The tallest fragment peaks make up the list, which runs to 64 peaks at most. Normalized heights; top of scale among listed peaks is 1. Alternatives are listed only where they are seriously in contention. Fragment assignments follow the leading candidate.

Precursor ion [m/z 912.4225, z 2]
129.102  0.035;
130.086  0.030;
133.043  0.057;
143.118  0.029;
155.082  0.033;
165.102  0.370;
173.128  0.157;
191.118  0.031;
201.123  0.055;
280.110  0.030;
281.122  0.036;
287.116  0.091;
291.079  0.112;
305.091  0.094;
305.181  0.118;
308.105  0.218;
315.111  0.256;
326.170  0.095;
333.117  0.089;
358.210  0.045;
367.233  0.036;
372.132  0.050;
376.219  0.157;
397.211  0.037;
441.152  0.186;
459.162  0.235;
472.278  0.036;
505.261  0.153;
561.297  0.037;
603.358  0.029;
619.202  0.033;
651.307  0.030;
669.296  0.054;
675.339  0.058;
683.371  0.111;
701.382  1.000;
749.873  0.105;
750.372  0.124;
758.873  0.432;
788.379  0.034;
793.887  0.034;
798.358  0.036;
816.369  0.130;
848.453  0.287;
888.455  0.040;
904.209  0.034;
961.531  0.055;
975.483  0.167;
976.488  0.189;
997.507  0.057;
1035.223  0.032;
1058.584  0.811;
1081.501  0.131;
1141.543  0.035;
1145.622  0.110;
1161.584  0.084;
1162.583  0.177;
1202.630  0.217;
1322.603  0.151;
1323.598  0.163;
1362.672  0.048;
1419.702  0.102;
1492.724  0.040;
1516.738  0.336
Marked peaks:
- 701.382: y7
- 1058.584: y10
- 758.873: y15^2
- 1516.738: y15
- 848.453: y8
- 315.111: internal C[Carbamidomethyl]PG
- 459.162: internal PGC[Carbamidomethyl]GS
- 308.105: b2
- 1202.630: y12
- 376.219: y4
- 505.261: y5
- 750.372: y15-NH3^2
- 305.181: y3
- 683.371: y7-H2O
- 1145.622: y11
- 749.873: y15-H2O^2
- 1419.702: y14
- 326.170: internal PVE
- 305.091: internal C[Carbamidomethyl]GS
- 133.043: C(cam) immonium
- 961.531: y9
- 372.132: internal PGC[Carbamidomethyl]G
- 1362.672: y13
- 358.210: y4-H2O
- 397.211: internal PVEA
- 129.102: y1-H2O
- 155.082: internal PG
- 130.086: y1-NH3
- 280.110: a2
Call: FC[Carbamidomethyl]PGC[Carbamidomethyl]GSPLFPVEAGTK - very strong
Mods: carbamidomethylation on C2 and carbamidomethylation on C5 | Molecular formula: C81H122N20O24S2 | Precursor error: -4.3 ppm | Bonds covered: 12 of 16 | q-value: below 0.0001 | Source protein: NAD-capped RNA hydrolase NPY1 (NPY1, P53164) | Taxon: Saccharomyces cerevisiae | Order not shown by the fragments: F1-C2, P11-V12, G15-K17

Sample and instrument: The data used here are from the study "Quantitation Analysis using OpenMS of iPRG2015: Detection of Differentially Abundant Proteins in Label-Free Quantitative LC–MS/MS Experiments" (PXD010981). Source organism: Saccharomyces cerevisiae. Sample details: strain: S288c (ATCC 204508); material: tryptic digest of whole cells with spiked-in protein digests; spike-in mixture: sample 1. Protein cleavage by trypsin. Fragment spectra were generated by HCD and measured on Q Exactive.